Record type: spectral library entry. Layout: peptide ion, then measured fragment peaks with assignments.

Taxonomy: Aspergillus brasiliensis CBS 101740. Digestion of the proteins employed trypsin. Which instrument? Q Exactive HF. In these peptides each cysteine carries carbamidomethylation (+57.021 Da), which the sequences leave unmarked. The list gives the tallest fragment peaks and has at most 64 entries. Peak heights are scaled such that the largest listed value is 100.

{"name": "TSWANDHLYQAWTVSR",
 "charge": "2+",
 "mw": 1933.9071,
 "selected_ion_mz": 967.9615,
 "mz_array": [146.342, 150.444, 159.091, 175.119, 189.086, 197.461, 198.533, 223.157, 258.124, 262.152, 357.154, 361.218, 375.166, 428.197, 453.183, 461.406, 462.265, 487.197, 560.243, 606.798, 630.824, 648.344, 675.271, 719.386, 737.342, 745.359, 780.881, 781.382, 784.333, 794.312, 812.326, 847.440, 873.917, 897.413, 907.405, 908.390, 908.915, 917.428, 917.934, 925.413, 926.403, 946.448, 958.953, 959.452, 959.940, 1010.502, 1088.476, 1123.590, 1216.540, 1217.537, 1260.644, 1262.625, 1287.568, 1375.658, 1376.672, 1472.695, 1489.709, 1560.735, 1561.760],
 "intensity_array": [5, 6, 66, 15, 6, 5, 6, 6, 7, 14, 20, 8, 12, 7, 5, 5, 20, 9, 6, 6, 20, 24, 7, 37, 8, 10, 16, 18, 17, 5, 25, 51, 23, 12, 7, 6, 7, 7, 10, 23, 8, 7, 11, 39, 22, 100, 11, 58, 7, 8, 41, 11, 8, 18, 18, 7, 27, 17, 11],
 "assignment": ["", "", "imm. W", "y1", "b2", "", "", "", "WA internal", "y2", "b3-18", "y3", "b3", "b4-18", "", "", "y4", "", "b5", "", "y10^2", "y5", "b6", "y6", "", "y12^2", "y13^2", "y13^2 13C", "a7", "b7-18", "b7", "y7", "y14^2", "a8", "b8-18", "b8-17", "y15-17^2", "y15^2", "y15^2 13C", "b8", "", "", "parent-18^2", "parent-17^2", "", "y8", "b9", "y9", "b10", "b10 13C", "y10", "", "b11", "y11", "y11 13C", "y12-17", "y12", "y13", ""]}
Match confidence: confident, 99%

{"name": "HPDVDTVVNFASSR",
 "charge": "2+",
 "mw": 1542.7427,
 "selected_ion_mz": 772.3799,
 "mz_array": [106.358, 110.071, 120.080, 129.102, 136.075, 159.079, 160.632, 162.101, 171.076, 175.119, 187.145, 194.848, 213.088, 234.135, 235.119, 272.124, 302.575, 302.609, 309.162, 313.811, 332.135, 427.183, 567.290, 578.333, 681.333, 754.358, 763.372, 780.400, 865.447, 879.466, 966.484, 980.510, 981.484, 1079.574, 1095.533, 1096.521, 1194.611, 1292.609, 1309.638, 1406.688],
 "intensity_array": [6, 51, 8, 11, 9, 7, 7, 7, 11, 6, 7, 5, 23, 23, 59, 8, 9, 10, 7, 6, 30, 12, 9, 9, 16, 15, 100, 19, 8, 14, 28, 28, 7, 8, 24, 9, 32, 16, 40, 39],
 "assignment": ["", "imm. H", "imm. F", "", "", "", "", "", "", "y1", "", "", "PD internal", "", "b2", "", "", "", "", "", "b3-18", "PDVD internal", "y5", "", "y6", "", "parent-18^2", "y7", "", "y8", "", "y9", "", "", "y10", "", "y11", "y12-17", "y12", "y13"]}
Match confidence: confident, 99%

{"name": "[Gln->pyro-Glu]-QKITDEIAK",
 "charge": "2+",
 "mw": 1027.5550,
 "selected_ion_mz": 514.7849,
 "mz_array": [72.081, 84.045, 84.081, 86.097, 86.262, 88.040, 96.116, 102.055, 107.753, 109.976, 110.072, 112.087, 114.092, 114.656, 120.080, 121.647, 129.102, 130.086, 136.075, 142.086, 143.118, 147.113, 155.080, 173.130, 175.071, 175.119, 200.139, 201.123, 218.150, 218.659, 222.123, 235.112, 240.134, 257.139, 285.133, 302.586, 322.186, 325.221, 331.232, 335.207, 346.122, 353.217, 356.169, 364.731, 365.230, 383.190, 459.205, 460.275, 497.233, 565.264, 569.299, 575.300, 588.341, 598.344, 648.307, 676.350, 789.430, 811.392, 824.324, 839.229],
 "intensity_array": [14, 6, 26, 93, 6, 5, 6, 6, 6, 4, 11, 10, 13, 5, 9, 5, 100, 17, 8, 5, 6, 26, 6, 5, 7, 29, 7, 6, 34, 5, 17, 5, 61, 5, 12, 17, 17, 5, 12, 12, 16, 21, 7, 7, 25, 5, 11, 10, 5, 9, 5, 19, 7, 9, 11, 48, 22, 5, 5, 4],
 "assignment": ["", "a1", "imm. K-17", "imm. L/I", "", "imm. D", "", "imm. E", "", "", "", "", "", "", "", "", "y1-18", "y1-17", "", "", "", "y1", "", "", "", "", "y2-18", "y2-17", "y2", "", "b2-18", "", "b2", "", "", "", "", "a3", "y3", "b3-18", "TDE internal", "b3", "", "", "", "", "ITDE internal", "y4", "", "", "", "y5", "", "", "", "y6", "y7", "", "", ""]}
Match confidence: confident, 99%

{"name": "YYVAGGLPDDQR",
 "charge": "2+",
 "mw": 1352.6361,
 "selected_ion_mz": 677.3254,
 "mz_array": [96.105, 121.629, 129.102, 136.075, 175.117, 299.139, 302.581, 303.177, 311.379, 327.133, 477.764, 630.279, 857.401, 928.436],
 "intensity_array": [30, 25, 29, 58, 28, 84, 100, 56, 23, 76, 25, 29, 50, 81],
 "assignment": ["", "", "", "imm. Y", "y1", "a2", "", "y2", "", "b2", "", "y5", "y8", "y9"]}
Match confidence: confident, 99%